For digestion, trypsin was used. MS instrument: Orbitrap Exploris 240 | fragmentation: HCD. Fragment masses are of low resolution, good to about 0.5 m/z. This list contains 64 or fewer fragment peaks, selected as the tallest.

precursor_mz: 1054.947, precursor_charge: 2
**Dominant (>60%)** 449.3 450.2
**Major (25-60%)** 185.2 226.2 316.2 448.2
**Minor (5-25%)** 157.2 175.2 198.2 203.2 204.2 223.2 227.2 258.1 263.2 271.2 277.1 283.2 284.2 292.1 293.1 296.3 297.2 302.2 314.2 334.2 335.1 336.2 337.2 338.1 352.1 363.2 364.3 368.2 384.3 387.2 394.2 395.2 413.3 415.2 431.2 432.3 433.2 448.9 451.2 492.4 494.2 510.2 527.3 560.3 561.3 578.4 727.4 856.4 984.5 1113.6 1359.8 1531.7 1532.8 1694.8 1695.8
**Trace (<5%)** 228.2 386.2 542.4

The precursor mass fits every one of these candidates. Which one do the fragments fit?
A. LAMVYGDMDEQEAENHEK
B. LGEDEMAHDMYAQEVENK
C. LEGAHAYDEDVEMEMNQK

A: LAMVYGDMDEQEAENHEK.

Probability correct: 0.99
Fragment assignments:
a2 157.2
b2 185.2
y2-H2O 258.1
b3 316.2
a4 387.2
y3 413.3
b4 415.2
y4 527.3
b5-H2O 560.3
b5 578.4
y6 727.4
y7 856.4
y8 984.5
y9 1113.6
y13 1531.7
y13 iso1 1532.8
y14 1694.8
y14 iso1 1695.8